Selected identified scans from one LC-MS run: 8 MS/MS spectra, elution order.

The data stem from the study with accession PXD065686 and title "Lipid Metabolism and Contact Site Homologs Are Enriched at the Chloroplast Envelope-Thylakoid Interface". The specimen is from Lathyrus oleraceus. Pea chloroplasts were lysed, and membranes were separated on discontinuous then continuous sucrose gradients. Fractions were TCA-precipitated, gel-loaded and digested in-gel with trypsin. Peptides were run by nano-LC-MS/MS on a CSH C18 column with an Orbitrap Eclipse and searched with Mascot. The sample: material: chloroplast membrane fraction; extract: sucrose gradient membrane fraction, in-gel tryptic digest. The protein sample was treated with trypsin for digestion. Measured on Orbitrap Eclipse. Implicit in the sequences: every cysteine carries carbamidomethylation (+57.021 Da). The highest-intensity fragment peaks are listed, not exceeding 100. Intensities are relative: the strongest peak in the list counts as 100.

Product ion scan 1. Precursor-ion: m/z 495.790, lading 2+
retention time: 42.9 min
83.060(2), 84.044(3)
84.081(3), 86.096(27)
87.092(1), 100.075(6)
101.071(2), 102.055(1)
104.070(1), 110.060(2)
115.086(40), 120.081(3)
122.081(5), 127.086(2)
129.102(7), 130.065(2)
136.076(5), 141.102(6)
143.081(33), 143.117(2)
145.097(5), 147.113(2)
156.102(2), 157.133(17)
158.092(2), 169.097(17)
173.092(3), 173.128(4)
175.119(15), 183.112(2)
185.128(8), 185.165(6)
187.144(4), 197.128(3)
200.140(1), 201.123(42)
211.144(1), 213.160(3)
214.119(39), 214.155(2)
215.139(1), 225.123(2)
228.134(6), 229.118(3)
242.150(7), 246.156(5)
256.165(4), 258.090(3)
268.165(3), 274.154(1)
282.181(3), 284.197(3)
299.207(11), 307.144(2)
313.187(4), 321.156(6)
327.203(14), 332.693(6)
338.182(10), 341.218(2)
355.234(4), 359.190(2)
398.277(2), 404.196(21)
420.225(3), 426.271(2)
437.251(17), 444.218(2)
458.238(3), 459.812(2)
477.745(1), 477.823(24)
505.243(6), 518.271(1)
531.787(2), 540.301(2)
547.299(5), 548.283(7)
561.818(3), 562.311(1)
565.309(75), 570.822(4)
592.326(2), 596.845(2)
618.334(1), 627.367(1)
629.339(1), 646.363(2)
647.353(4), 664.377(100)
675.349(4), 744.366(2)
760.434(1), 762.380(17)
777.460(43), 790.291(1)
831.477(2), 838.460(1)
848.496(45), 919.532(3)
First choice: AAALVQVYR
Estimated confidence: 99%
Mods: none | Cleavages seen: 8 of 8 | Protein match: CGL160/ATPI domain-containing protein (KIW84_074385, A0A9D4VS79)
What each peak is:
m/z 84.044: Q-NH3 immonium
m/z 86.096: L/I immonium
m/z 101.071: Q immonium
m/z 115.086: a2
m/z 136.076: Y immonium
m/z 143.081: b2
m/z 157.133: AL-CO internal
m/z 158.092: y1-NH3
m/z 175.119: y1
m/z 185.128: AL internal
m/z 185.165: LV-CO internal
m/z 200.140: VQ-CO internal
m/z 213.160: LV internal
m/z 214.119: b3
m/z 228.134: VQ internal
m/z 256.165: AAL internal
m/z 284.197: ALV internal
m/z 299.207: a4
m/z 321.156: y2-NH3
m/z 327.203: b4
m/z 332.693: y5 2+
m/z 338.182: y2
m/z 341.218: LVQ internal
m/z 355.234: AALV internal
m/z 398.277: a5
m/z 420.225: y3-NH3
m/z 426.271: b5
m/z 437.251: y3
m/z 547.299: y4-H2O
m/z 548.283: y4-NH3
m/z 565.309: y4
m/z 647.353: y5-NH3
m/z 664.377: y5
m/z 760.434: y6-NH3
m/z 777.460: y6
m/z 831.477: y7-NH3
m/z 848.496: y7
m/z 919.532: y8

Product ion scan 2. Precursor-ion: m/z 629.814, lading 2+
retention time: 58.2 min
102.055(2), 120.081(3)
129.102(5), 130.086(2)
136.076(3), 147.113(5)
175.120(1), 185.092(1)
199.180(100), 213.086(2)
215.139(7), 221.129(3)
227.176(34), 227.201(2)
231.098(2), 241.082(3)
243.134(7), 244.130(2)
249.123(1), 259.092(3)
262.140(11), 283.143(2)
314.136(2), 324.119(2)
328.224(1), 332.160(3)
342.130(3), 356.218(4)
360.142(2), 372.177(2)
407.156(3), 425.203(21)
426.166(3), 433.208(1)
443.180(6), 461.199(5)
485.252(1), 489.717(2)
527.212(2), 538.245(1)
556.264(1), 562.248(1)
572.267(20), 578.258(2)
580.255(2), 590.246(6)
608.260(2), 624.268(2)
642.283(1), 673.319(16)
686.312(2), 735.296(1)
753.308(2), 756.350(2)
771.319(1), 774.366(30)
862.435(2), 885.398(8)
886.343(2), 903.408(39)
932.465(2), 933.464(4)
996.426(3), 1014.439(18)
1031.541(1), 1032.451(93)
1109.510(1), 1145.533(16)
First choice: LLEETTFYDK
Estimated confidence: 99%
Mods: none | Cleavages seen: 9 of 9 | Protein match: Uncharacterized protein (KIW84_042323, A0A9D4XFB2)
What each peak is:
m/z 102.055: E immonium
m/z 120.081: F immonium
m/z 129.102: y1-H2O
m/z 130.086: y1-NH3
m/z 136.076: Y immonium
m/z 147.113: y1
m/z 199.180: a2
m/z 213.086: ET-H2O internal
m/z 215.139: LE-CO internal
m/z 221.129: TF-CO internal
m/z 227.176: b2
m/z 231.098: ET internal
m/z 241.082: EE-H2O internal
m/z 243.134: LE internal
m/z 244.130: y2-H2O
m/z 249.123: TF internal
m/z 259.092: EE internal
m/z 262.140: y2
m/z 328.224: a3
m/z 342.130: EET-H2O internal
m/z 356.218: b3
m/z 360.142: EET internal
m/z 372.177: LEE internal
m/z 425.203: y3
m/z 426.166: FYD internal
m/z 527.212: TFYD internal
m/z 572.267: y4
m/z 673.319: y5
m/z 756.350: y6-H2O
m/z 774.366: y6
m/z 885.398: y7-H2O
m/z 903.408: y7
m/z 1014.439: y8-H2O
m/z 1032.451: y8
m/z 1145.533: y9

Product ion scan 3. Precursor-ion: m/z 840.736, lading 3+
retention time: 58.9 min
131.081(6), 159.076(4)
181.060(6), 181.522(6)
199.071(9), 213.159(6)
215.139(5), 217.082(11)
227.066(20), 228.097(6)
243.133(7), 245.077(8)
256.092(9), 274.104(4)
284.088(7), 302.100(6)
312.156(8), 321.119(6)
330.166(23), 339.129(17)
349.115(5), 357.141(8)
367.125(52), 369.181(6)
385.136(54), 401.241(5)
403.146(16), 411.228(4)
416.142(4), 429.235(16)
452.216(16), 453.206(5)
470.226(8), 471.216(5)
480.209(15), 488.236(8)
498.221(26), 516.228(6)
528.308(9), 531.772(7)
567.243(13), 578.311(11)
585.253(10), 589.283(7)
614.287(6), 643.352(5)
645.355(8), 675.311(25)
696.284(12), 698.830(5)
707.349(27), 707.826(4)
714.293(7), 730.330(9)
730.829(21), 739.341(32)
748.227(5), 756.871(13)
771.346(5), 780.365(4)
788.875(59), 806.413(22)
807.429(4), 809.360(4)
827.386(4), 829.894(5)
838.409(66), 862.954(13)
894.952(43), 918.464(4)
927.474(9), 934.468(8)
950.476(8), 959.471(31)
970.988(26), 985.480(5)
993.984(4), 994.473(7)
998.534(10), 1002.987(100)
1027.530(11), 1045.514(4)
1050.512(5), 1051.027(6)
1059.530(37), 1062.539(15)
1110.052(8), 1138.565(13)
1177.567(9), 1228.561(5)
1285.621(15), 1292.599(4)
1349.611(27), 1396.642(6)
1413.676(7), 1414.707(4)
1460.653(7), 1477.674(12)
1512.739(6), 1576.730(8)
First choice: EDGTLSEIVVQGDDQQVEQM[Oxidation]RK
Estimated confidence: 99%
Mods: oxidation on M20 | Cleavages seen: 17 of 21 | Protein match: Protein COFACTOR ASSEMBLY OF COMPLEX C SUBUNIT B ccb1 (KIW84_033119, A0A9D4Y0G2)
What each peak is:
m/z 131.081: GT-CO internal
m/z 159.076: GT internal
m/z 213.159: IV internal
m/z 215.139: TL internal
m/z 217.082: a2
m/z 227.066: b2-H2O
m/z 243.133: EI internal
m/z 245.077: b2
m/z 274.104: a3
m/z 284.088: b3-H2O
m/z 302.100: b3
m/z 312.156: LSE-H2O internal
m/z 330.166: LSE internal
m/z 385.136: b4-H2O
m/z 403.146: b4
m/z 416.142: QGDD internal
m/z 429.235: SEIV internal
m/z 488.236: a5
m/z 498.221: b5-H2O
m/z 516.228: b5
m/z 531.772: y8 2+
m/z 578.311: y4
m/z 585.253: b6-H2O
m/z 589.283: y9 2+
m/z 643.352: y5-CH4SO
m/z 675.311: y11 2+
m/z 707.349: y5
m/z 714.293: b7-H2O
m/z 730.330: y12-H2O 2+
m/z 730.829: y12-NH3 2+
m/z 739.341: y12 2+
m/z 756.871: y13-CH4SO 2+
m/z 780.365: y13-NH3 2+
m/z 788.875: y13 2+
m/z 806.413: y6
m/z 827.386: b8-H2O
m/z 829.894: y14-NH3 2+
m/z 838.409: y14 2+
m/z 862.954: y15-CH4SO 2+
m/z 894.952: y15 2+
m/z 927.474: y16-CH4SO 2+
m/z 934.468: y7
m/z 950.476: y16-H2O 2+
m/z 959.471: y16 2+
m/z 970.988: y17-CH4SO 2+
m/z 993.984: y17-H2O 2+
m/z 994.473: y17-NH3 2+
m/z 998.534: y8-CH4SO
m/z 1002.987: y17 2+
m/z 1027.530: y18-CH4SO 2+
m/z 1045.514: y8-NH3
m/z 1051.027: y18-NH3 2+
m/z 1059.530: y18 2+
m/z 1062.539: y8
m/z 1110.052: y19 2+
m/z 1138.565: y20 2+
m/z 1177.567: y9
m/z 1285.621: y11-CH4SO
m/z 1292.599: y10
m/z 1349.611: y11
m/z 1413.676: y12-CH4SO
m/z 1460.653: y12-NH3
m/z 1477.674: y12
m/z 1512.739: y13-CH4SO
m/z 1576.730: y13

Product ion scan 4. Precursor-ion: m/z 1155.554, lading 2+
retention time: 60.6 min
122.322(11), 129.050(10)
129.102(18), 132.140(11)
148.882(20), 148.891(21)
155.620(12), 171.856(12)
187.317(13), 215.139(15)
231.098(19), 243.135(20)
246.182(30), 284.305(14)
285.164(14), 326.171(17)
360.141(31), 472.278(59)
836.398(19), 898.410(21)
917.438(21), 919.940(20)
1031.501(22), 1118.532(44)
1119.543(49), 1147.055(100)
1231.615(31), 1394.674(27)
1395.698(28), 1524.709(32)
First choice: EITEEGKEYLSSAAENSPEVK
Estimated confidence: 90%
Mods: none | Cleavages seen: 7 of 20 | Protein match: Protein FATTY ACID EXPORT 3, chloroplastic (KIW84_033921, A0A9D4XY60)
What each peak is:
m/z 129.102: y1-H2O
m/z 215.139: a2
m/z 231.098: TE internal
m/z 243.135: b2
m/z 246.182: y2
m/z 326.171: b3-H2O
m/z 360.141: TEE internal
m/z 472.278: y4
m/z 898.410: b8-H2O
m/z 1031.501: y10
m/z 1118.532: y11
m/z 1119.543: y11 13C
m/z 1231.615: y12
m/z 1394.674: y13

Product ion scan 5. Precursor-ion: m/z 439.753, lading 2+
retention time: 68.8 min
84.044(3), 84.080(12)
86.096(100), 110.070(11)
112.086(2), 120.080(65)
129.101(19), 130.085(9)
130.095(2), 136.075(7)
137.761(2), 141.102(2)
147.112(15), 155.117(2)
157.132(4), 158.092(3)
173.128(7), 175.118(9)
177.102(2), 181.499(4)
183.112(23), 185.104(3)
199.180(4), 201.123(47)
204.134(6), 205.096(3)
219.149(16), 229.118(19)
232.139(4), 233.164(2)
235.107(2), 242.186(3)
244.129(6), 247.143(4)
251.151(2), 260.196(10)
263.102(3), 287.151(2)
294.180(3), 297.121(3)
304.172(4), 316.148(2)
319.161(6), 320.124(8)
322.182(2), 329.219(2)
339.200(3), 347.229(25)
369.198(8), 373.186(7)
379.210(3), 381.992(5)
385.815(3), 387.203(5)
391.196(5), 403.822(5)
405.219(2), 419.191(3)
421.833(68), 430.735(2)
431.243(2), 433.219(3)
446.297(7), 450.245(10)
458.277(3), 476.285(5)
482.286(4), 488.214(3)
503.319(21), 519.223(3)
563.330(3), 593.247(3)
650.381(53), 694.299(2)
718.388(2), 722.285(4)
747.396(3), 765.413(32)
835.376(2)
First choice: LDFGVSLK
Estimated confidence: 99%
Mods: none | Cleavages seen: 7 of 7 | Protein match: Thioredoxin-like protein HCF164, chloroplastic (KIW84_024809, A0A9D4YHQ4)
What each peak is:
m/z 84.080: K-NH3 immonium
m/z 86.096: L/I immonium
m/z 120.080: F immonium
m/z 129.101: y1-H2O
m/z 130.085: y1-NH3
m/z 147.112: y1
m/z 177.102: FG-CO internal
m/z 201.123: a2
m/z 205.096: FG internal
m/z 229.118: b2
m/z 235.107: DF-CO internal
m/z 242.186: y2-H2O
m/z 244.129: GVS internal
m/z 260.196: y2
m/z 263.102: DF internal
m/z 320.124: DFG internal
m/z 329.219: y3-H2O
m/z 347.229: y3
m/z 391.196: FGVS internal
m/z 419.191: DFGV internal
m/z 431.243: prec-NH3 2+
m/z 446.297: y4
m/z 503.319: y5
m/z 650.381: y6
m/z 747.396: y7-H2O
m/z 765.413: y7

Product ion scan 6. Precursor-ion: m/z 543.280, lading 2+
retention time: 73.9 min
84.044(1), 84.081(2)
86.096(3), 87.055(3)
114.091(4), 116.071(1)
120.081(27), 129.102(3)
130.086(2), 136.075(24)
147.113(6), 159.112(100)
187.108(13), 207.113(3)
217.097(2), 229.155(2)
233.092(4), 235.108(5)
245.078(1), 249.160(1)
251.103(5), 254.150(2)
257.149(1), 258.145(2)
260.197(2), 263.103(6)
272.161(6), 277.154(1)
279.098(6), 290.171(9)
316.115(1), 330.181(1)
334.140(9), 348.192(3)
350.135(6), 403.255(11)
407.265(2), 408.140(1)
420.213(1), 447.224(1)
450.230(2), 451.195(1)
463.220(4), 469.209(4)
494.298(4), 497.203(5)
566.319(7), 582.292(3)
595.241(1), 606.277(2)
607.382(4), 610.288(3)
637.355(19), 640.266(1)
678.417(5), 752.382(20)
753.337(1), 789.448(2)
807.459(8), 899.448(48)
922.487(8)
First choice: YDEALSFLK
Estimated confidence: 99%
Mods: none | Cleavages seen: 8 of 8
What each peak is:
m/z 84.044: E-H2O immonium
m/z 84.081: K-NH3 immonium
m/z 86.096: L/I immonium
m/z 120.081: F immonium
m/z 129.102: y1-H2O
m/z 130.086: y1-NH3
m/z 136.075: Y immonium
m/z 147.113: y1
m/z 251.103: a2
m/z 254.150: ALS-H2O internal
m/z 260.197: y2
m/z 272.161: ALS internal
m/z 279.098: b2
m/z 316.115: DEA internal
m/z 330.181: LSF-H2O internal
m/z 348.192: LSF internal
m/z 407.265: y3
m/z 408.140: b3
m/z 494.298: y4
m/z 607.382: y5
m/z 678.417: y6
m/z 789.448: y7-H2O
m/z 807.459: y7
m/z 922.487: y8

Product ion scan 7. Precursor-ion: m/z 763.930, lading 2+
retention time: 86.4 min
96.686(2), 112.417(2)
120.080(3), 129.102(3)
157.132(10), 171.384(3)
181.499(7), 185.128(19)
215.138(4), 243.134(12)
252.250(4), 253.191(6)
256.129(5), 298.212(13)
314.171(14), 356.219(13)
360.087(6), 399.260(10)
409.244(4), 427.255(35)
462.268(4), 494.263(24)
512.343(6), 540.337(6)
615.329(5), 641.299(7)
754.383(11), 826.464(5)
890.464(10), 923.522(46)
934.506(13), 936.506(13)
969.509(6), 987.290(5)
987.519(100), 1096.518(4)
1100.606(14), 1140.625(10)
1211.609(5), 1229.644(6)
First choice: IALELPPM[Oxidation]DAILSK
Estimated confidence: 90%
Mods: oxidation on M8 | Cleavages seen: 5 of 13 | Protein match: Protein LOW PSII ACCUMULATION 1 (KIW84_030999, A0A9D5B016)
What each peak is:
m/z 129.102: y1-H2O
m/z 157.132: a2
m/z 185.128: b2
m/z 215.138: LE-CO internal
m/z 243.134: LE internal
m/z 298.212: b3
m/z 314.171: ALE internal
m/z 356.219: LEL internal
m/z 399.260: a4
m/z 409.244: b4-H2O
m/z 427.255: b4
m/z 494.263: y9 2+
m/z 512.343: a5
m/z 540.337: b5
m/z 615.329: y11 2+
m/z 641.299: PPM[Oxidation]DAI internal
m/z 826.464: y8-CH4SO
m/z 890.464: y8
m/z 923.522: y9-CH4SO
m/z 969.509: y9-H2O
m/z 987.519: y9
m/z 1100.606: y10
m/z 1229.644: y11

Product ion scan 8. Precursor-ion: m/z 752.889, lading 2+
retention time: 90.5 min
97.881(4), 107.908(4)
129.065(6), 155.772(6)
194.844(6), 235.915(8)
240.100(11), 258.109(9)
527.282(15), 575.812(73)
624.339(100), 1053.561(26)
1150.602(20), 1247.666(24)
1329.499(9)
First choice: EQPPPDLASYLFK
Estimated confidence: 90%
Mods: none | Cleavages seen: 3 of 12 | Protein match: ATP-dependent Clp protease proteolytic subunit (KIW84_042322, A0A9D4XE19)
What each peak is:
m/z 240.100: b2-H2O
m/z 258.109: b2
m/z 527.282: y9 2+
m/z 575.812: y10 2+
m/z 624.339: y11 2+
m/z 1053.561: y9
m/z 1150.602: y10
m/z 1247.666: y11